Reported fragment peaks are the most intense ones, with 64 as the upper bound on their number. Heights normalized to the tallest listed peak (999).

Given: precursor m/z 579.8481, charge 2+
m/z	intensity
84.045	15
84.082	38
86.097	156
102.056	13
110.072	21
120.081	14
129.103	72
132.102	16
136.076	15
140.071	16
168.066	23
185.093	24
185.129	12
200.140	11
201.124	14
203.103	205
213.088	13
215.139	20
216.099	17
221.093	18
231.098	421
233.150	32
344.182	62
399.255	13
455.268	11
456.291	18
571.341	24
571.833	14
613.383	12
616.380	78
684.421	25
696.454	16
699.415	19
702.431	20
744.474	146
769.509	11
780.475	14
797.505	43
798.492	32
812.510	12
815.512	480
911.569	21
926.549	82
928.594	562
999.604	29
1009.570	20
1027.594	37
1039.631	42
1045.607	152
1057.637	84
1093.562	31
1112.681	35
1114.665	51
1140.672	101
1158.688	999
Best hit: TEIAKRLNTI
Assignment confidence: firm, 99%
Modifications: none; Elemental formula: C50H91N15O16; Share of listed intensity explained: 83%; Cleavages seen: 8 of 9; Observed mass: 1157.682 Da
Ions assigned: 84.05 -> E-H2O immonium, 84.08 -> K-NH3 immonium, 86.10 -> L/I immonium, 102.06 -> E immonium, 132.10 -> y1, 185.13 -> internal-IA, 200.14 -> internal-AK, 203.10 -> a2, 213.09 -> b2-H2O, 215.14 -> y2-H2O, 216.10 -> internal-NT, 231.10 -> b2, 233.15 -> y2, 344.18 -> b3, 399.26 -> y7-H2O^2+, 456.29 -> y8-NH3^2+, 616.38 -> y5, 699.42 -> b6, 744.47 -> y6, 797.51 -> y7-H2O, 798.49 -> y7-NH3, 815.51 -> y7, 911.57 -> y8-NH3, 926.55 -> b8, 928.59 -> y8, 999.60 -> a9, 1027.59 -> b9, 1039.63 -> y9-H2O, 1057.64 -> y9, 1158.69 -> precursor

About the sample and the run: Species of origin: Homo sapiens. Conditions of this sample: extract: MHC class I immunoprecipitated peptides. The analysis was done without digesting the sample with a protease. Mass spectrometer used: orbitrap.